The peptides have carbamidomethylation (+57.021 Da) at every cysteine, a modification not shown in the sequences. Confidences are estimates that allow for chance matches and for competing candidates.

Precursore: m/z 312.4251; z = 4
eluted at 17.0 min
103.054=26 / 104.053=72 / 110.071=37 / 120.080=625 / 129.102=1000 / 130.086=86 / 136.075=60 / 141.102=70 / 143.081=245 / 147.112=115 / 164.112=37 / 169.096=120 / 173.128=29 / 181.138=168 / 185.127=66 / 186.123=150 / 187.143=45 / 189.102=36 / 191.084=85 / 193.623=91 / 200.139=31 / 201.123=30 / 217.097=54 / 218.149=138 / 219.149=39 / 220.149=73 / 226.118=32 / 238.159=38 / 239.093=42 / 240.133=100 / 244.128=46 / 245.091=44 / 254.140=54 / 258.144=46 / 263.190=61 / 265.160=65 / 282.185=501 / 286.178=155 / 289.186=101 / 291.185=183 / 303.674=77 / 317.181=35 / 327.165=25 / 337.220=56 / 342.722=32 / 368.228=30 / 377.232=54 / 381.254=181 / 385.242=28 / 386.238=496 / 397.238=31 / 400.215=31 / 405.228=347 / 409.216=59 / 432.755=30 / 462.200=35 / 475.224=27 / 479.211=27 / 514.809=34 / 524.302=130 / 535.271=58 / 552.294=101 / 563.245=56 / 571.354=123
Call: SMKDTLGKPAAK
Conf.: 0.99
PTMs: none
Elemental formula: C53H95N15O17S
Calculated monoisotopic mass: 1245.6751 Da
Precursor error: -3.1 ppm
Intensity explained: 40%
Bonds covered: 8 of 11
Protein match: Protein O-glucosyltransferase 1 (POGLUT1, Q8NBL1)
Neutral mass: 1245.671 Da
Stretches of unproven order: S1-M2, K3-D4, G7-K8
Fragment assignments:
147.112 y1
218.149 y2
289.186 y3
386.238 y4
193.623 y4^2+
571.354 y6
286.178 y6^2+
342.722 y7^2+
514.809 y10^2+
462.200 b4
563.245 b5
129.102 y1-H2O
130.086 y1-NH3
200.139 y2-H2O
201.123 y2-NH3
368.228 y4-H2O
191.084 a2
240.133 int. PAA
104.053 Imm-M

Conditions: The origin of the sample is Homo sapiens. Sample details: extract: whole proteome; method: triplex SILAC (light/medium/heavy), basic reversed-phase fractionation, Q Exactive; silac mix: light lenalidomide 1 uM, medium lenalidomide 10 uM, heavy DMSO; fraction: 18. For digestion, trypsin was used. Peptides were fragmented with HCD.